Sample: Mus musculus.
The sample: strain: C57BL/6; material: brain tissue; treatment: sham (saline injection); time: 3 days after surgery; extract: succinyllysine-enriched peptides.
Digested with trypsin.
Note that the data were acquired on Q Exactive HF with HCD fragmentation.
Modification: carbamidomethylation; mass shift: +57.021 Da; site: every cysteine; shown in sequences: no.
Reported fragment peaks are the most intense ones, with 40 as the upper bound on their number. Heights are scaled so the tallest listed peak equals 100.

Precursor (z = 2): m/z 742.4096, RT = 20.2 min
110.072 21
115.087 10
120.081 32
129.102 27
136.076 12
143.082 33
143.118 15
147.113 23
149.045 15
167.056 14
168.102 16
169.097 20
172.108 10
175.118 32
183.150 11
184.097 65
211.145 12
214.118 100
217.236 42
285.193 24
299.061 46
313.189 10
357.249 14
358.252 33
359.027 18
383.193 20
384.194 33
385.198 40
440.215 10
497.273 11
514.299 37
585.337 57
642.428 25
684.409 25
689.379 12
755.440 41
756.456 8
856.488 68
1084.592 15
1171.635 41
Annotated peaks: 175.118 = y(1) | 514.299 = y(4) | 585.337 = y(5) | 684.409 = y(6) | 755.440 = y(7) | 856.488 = y(8) | 1084.592 = y(9) | 1171.635 = y(10) | 143.082 = b(2) | 214.118 = b(3) | 313.189 = b(4) | 497.273 = y(4)-NH3 | 115.087 = a(2) | 285.193 = a(4) | 169.097 = int AP | 183.150 = int PI-CO | 211.145 = int PI
Candidate: AAAVSK[Succinyl]TAVAPIER
Posterior probability: 90%
Lower-ranked matches: nothing close
Modifications: succinylation on K6 | Formula: C64H110N18O22 | Calculated monoisotopic mass: 1482.8042 Da | Bond coverage: 10 of 13 | Neutral mass: 1482.805 Da | Specificity: one end was not made by the enzyme